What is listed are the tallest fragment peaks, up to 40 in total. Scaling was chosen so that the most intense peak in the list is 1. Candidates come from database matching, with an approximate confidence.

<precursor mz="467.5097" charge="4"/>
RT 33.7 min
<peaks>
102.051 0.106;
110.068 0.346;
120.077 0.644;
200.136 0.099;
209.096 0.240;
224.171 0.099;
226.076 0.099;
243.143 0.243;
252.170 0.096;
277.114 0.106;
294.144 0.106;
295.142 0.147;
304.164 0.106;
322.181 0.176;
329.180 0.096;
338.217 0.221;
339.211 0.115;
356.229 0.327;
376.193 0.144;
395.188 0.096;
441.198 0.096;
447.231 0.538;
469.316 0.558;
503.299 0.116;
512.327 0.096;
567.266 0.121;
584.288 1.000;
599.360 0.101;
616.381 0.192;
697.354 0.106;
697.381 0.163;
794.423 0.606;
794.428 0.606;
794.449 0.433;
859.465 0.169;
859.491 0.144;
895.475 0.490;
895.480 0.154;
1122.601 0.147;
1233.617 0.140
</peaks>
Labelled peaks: b2 at 243.143, int(NLT) at 329.180, b3-H2O at 338.217, b3 at 356.229, y3 at 376.193, y4 at 447.231, b4 at 469.316, y5-NH3 at 567.266, y5 at 584.288, b5-NH3 at 599.360, b5 at 616.381, y6 at 697.381, y7 at 794.428, b7 at 859.465, y8 at 895.475, y10 at 1122.601
Peptide: NKILFENLTPLHANSR (confident, 99%)
Molecular formula: C83H135N25O24; Mass error: -0.8 ppm; Intensity explained: 53%; Protein's organism: Escherichia coli; Measured neutral mass: 1866.010 Da; Order not fixed by the main ion series: N1-K2, N14-R16

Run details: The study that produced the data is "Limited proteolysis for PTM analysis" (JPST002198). The proteins had been digested by trypsin. Analysis was carried out on TripleTOF 5600.